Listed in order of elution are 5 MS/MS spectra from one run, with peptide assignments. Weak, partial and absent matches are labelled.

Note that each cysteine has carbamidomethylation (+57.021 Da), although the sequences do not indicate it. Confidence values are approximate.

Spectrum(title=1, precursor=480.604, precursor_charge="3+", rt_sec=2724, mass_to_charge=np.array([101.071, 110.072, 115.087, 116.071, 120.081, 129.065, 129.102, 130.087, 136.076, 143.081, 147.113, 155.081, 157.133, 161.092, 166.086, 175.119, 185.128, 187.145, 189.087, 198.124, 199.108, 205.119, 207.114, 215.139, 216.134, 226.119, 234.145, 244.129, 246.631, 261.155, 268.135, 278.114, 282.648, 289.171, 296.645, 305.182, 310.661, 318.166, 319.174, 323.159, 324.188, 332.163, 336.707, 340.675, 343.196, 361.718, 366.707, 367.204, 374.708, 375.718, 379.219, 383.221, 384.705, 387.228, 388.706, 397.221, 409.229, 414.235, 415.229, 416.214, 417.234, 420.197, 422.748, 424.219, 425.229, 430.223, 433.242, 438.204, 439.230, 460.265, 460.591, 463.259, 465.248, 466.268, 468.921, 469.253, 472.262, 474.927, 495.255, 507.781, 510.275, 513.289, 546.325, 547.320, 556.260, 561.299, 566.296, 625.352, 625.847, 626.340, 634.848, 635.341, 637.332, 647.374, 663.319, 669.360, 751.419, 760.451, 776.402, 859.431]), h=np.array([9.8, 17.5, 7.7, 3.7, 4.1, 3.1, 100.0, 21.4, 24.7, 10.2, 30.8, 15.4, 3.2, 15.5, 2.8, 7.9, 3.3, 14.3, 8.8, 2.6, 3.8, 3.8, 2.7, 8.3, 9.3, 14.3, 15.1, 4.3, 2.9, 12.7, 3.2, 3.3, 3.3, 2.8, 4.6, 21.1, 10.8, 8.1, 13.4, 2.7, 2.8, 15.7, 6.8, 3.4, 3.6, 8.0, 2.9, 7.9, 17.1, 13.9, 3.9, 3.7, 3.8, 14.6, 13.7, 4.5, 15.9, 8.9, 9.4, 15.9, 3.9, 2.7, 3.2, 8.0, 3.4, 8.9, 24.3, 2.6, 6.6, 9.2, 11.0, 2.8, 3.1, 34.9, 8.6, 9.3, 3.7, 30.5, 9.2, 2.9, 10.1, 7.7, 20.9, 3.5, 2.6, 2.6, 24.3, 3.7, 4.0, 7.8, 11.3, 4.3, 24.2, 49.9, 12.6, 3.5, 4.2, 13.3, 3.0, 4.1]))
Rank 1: no peptide assigned

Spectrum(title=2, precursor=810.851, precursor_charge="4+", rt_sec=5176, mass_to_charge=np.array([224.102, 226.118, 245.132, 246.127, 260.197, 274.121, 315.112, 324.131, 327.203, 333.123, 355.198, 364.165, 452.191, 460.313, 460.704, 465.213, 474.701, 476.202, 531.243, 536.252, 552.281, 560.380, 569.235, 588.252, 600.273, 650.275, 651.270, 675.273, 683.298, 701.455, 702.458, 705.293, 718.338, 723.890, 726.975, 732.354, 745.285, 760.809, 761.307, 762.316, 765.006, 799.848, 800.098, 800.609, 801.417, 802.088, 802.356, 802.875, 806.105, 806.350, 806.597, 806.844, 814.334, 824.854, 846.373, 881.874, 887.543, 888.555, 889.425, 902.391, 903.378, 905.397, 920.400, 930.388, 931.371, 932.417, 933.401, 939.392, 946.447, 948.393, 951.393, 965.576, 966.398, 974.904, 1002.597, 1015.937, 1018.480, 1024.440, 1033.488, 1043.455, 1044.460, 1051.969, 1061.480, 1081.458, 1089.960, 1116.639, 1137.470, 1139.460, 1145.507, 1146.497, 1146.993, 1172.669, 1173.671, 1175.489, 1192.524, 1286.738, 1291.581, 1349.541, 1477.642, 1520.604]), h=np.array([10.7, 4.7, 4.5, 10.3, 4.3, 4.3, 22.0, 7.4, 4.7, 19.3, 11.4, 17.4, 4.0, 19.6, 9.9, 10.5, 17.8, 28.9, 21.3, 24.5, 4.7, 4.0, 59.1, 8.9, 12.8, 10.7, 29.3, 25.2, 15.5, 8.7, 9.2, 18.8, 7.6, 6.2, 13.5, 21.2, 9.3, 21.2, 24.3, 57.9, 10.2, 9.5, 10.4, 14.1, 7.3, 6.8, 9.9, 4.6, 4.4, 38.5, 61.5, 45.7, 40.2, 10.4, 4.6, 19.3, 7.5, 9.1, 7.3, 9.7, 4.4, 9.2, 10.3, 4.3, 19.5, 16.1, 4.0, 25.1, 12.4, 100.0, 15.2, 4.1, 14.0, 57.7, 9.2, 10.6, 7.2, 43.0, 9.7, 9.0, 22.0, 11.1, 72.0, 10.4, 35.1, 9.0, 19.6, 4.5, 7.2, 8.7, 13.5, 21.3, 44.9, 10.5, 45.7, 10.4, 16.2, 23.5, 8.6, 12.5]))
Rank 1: RFE[+43.9898]NDGWLMVADNKGNPDGEHYDATCGK
Confidence: 75%
Other contenders: something unlisted, 25%
What each peak is:
- y3, 364.165
- y4, 465.213
- y5, 536.252
- y6, 651.270
- y7, 814.334
- y8, 951.393
- y8^2, 476.202
- y10, 1137.470
- y10^2, 569.235
- y12, 1349.541
- y12^2, 675.273
- y14, 1520.604
- y14^2, 760.809
- y15^2, 824.854
- y16^2, 881.874
- y16^3, 588.252
- y17^2, 939.392
- y18^2, 974.904
- y18^3, 650.275
- y19^2, 1024.440
- y19^3, 683.298
- y20^2, 1089.960
- y20^3, 726.975
- y21^2, 1146.497
- b20^2, 1145.507
- b23^3, 902.391
- y4-H2O^2, 224.102
- y8-H2O, 933.401
- y17-H2O^2, 930.388
- y18-NH3^2, 966.398
- y19-NH3^2, 1015.937
- y20-NH3^2, 1081.458
- b6-H2O, 745.285
- b7-H2O, 931.371
- b8-H2O, 1044.460
- b9-H2O, 1175.489
- b18-H2O^2, 1043.455
- parent-H2O^4, 806.350
- parent-NH3^4, 806.597
- int(LM), 245.132
- int(ATC-H2O), 315.112
- int(GEH), 324.131
- int(ATC), 333.123
- y14^2 M+1, 761.307
- parent-NH3^4 M+1, 806.844
- y21^2 M+1, 1146.993

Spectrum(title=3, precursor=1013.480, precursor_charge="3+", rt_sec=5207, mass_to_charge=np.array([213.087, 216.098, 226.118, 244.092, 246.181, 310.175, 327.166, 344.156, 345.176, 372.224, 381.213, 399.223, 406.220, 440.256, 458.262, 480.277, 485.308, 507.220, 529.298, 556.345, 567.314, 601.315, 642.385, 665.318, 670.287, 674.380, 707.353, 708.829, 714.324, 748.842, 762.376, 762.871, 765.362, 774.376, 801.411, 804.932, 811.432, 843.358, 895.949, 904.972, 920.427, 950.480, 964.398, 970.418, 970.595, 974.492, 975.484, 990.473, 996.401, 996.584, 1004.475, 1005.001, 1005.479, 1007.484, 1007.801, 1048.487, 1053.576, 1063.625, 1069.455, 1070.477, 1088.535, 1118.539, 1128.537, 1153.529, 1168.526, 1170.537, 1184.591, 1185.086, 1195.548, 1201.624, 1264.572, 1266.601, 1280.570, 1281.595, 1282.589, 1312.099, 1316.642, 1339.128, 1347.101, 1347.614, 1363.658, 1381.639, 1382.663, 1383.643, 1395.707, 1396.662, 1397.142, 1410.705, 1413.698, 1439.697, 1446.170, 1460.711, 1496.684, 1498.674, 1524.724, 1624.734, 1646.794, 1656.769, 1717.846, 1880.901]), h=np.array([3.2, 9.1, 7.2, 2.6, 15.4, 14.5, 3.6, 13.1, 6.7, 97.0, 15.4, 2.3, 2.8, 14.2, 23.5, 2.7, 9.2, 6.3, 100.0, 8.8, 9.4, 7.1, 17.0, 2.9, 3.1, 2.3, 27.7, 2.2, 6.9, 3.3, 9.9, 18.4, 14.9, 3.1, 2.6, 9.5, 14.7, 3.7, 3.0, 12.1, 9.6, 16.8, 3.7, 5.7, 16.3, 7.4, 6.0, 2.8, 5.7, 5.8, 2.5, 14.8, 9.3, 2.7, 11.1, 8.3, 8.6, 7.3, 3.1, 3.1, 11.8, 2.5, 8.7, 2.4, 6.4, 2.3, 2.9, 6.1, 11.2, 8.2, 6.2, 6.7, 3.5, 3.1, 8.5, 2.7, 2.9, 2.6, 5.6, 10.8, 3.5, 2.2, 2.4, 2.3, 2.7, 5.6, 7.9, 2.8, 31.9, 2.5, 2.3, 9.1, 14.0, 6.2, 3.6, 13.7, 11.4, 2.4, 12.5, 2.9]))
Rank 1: TNQYYLHQFSVDQPDLNYHEEAVVK selected as M+1
Confidence: 80%
Other contenders: TNQYYLHQFSVDQ[+0.9840]PDLNYHEEAVVK, 20%
What each peak is for the leading candidate:
- y2, 246.181
- y6, 674.380
- y7, 811.432
- y7^2, 406.220
- y8, 974.492
- y9, 1088.535
- y10, 1201.624
- y10^2, 601.315
- y11, 1316.642
- y12, 1413.698
- y12^2, 707.353
- y14, 1656.769
- y20^2, 1184.591
- b2, 216.098
- b3, 344.156
- b4, 507.220
- b5, 670.287
- b7, 920.427
- b8, 1048.487
- b9, 1195.548
- b10, 1282.589
- b11, 1381.639
- b12, 1496.684
- b12^2, 748.842
- b13, 1624.734
- b22^2, 1347.101
- b24^2, 1446.170
- y12-H2O, 1395.707
- y12-NH3, 1396.662
- y13-NH3, 1524.724
- y13-H2O^2, 762.376
- y13-NH3^2, 762.871
- y22-NH3^2, 1339.128
- b6-H2O, 765.362
- b10-H2O, 1264.572
- b11-H2O, 1363.658
- parent-NH3^3, 1007.484
- int(EAVV), 399.223
- y20^2 M+1, 1185.086
- b22^2 M+1, 1347.614

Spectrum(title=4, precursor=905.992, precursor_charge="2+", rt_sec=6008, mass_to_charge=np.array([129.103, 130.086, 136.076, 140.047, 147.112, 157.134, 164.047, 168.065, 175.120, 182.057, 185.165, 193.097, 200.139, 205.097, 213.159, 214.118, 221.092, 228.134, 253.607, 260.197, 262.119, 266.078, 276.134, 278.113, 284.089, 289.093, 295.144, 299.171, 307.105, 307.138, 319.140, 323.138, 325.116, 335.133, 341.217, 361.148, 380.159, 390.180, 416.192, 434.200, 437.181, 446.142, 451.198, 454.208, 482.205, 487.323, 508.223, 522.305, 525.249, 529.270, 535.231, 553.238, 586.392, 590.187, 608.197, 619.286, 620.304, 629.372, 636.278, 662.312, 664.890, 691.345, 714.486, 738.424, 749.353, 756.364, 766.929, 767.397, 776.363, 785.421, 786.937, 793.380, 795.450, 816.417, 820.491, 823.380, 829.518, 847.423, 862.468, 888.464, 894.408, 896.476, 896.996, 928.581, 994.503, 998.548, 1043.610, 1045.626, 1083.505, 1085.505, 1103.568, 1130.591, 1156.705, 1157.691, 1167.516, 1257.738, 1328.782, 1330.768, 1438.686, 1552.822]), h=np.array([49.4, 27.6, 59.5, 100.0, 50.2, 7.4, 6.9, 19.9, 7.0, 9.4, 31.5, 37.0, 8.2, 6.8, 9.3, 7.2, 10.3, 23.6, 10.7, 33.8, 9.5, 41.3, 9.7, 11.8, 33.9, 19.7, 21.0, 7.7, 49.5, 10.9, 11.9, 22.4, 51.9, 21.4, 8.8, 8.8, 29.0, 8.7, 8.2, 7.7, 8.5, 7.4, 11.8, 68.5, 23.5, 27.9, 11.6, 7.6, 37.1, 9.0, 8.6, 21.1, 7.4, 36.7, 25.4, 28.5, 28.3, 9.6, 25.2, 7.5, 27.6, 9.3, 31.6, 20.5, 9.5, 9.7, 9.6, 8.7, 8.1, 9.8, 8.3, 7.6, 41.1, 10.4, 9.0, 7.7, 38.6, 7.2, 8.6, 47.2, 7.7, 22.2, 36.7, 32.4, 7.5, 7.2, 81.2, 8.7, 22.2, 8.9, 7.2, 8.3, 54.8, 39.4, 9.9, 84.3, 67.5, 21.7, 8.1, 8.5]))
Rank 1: GYGGFATLDVDKVNLIK selected as M+1
Confidence: 99%
Modifications: none
What each peak is:
- y1, 147.112
- y2, 260.197
- y4, 487.323
- y5, 586.392
- y6, 714.486
- y7, 829.518
- y8, 928.581
- y9, 1043.610
- y9^2, 522.305
- y10, 1156.705
- y11, 1257.738
- y11^2, 629.372
- y12, 1328.782
- y12^2, 664.890
- y13^2, 738.424
- y14^2, 766.929
- y15^2, 795.450
- b2, 221.092
- b3, 278.113
- b4, 335.133
- b5, 482.205
- b6, 553.238
- y1-H2O, 129.103
- y1-NH3, 130.086
- y15-NH3^2, 786.937
- b6-H2O, 535.231
- b7-H2O, 636.278
- b8-H2O, 749.353
- a2, 193.097
- a4, 307.138
- a5, 454.208
- parent-H2O^2, 896.476
- int(NL-CO), 200.139
- int(GF), 205.097
- int(VN), 214.118
- int(NL), 228.134
- int(GGF), 262.119
- int(GFA), 276.134
- int(NLI), 341.217
- imm. Y, 136.076

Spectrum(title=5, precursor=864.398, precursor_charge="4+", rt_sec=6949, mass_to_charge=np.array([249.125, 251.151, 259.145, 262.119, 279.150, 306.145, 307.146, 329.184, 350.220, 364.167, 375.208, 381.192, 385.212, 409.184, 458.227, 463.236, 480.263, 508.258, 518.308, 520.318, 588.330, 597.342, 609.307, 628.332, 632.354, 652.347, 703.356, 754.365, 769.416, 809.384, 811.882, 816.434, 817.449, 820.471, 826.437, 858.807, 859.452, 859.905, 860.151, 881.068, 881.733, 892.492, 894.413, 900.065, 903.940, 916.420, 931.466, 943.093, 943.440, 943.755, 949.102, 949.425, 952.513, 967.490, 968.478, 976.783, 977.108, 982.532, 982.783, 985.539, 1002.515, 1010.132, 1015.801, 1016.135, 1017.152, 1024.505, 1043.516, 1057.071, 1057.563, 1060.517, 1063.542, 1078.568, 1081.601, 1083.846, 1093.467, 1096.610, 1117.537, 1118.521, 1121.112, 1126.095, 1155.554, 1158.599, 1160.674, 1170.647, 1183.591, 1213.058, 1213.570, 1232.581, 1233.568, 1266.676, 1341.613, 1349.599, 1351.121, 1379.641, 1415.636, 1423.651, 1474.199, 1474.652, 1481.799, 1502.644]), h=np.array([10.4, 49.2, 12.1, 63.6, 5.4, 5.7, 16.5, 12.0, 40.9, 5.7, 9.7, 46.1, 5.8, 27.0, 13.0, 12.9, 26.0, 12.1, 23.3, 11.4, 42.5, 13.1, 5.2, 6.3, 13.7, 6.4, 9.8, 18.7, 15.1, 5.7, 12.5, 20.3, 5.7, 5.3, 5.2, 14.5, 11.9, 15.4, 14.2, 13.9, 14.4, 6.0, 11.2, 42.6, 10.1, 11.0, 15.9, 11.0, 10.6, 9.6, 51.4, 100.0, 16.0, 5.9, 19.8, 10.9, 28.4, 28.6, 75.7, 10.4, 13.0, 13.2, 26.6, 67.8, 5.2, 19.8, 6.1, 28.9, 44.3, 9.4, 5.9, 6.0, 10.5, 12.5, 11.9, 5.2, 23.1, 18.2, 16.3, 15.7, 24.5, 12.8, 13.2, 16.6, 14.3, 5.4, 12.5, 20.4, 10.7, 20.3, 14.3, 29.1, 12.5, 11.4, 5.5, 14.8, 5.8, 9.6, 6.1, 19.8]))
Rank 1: GFGFVTFGSEDEMDKAIDKFDGEDLDGRPMK selected as M+1
Confidence: 99%
Modifications: none
What each peak is:
- y3, 375.208
- y5, 588.330
- y6, 703.356
- y7, 816.434
- y8, 931.466
- y9, 1060.517
- y10, 1117.537
- y11, 1232.581
- y12, 1379.641
- y13^2, 754.365
- y14^2, 811.882
- y16^2, 903.940
- y20^2, 1155.554
- y21^2, 1213.058
- y23^3, 881.068
- y24^2, 1349.599
- y24^3, 900.065
- y25^3, 949.102
- y26^3, 982.783
- y27^3, 1015.801
- y29^3, 1083.846
- b3, 262.119
- b4, 409.184
- b5, 508.258
- b6, 609.307
- b17^2, 916.420
- a4, 381.192
- a5, 480.263
- parent-NH3^4, 859.905
- int(TFG), 306.145
- parent-NH3^4 M+1, 860.151
- y27^3 M+1, 1016.135
- y21^2 M+1, 1213.570

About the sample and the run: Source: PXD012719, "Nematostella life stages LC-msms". Derived from Nematostella vectensis. Protease for the digest: trypsin. MS/MS on Q Exactive, fragmentation by HCD.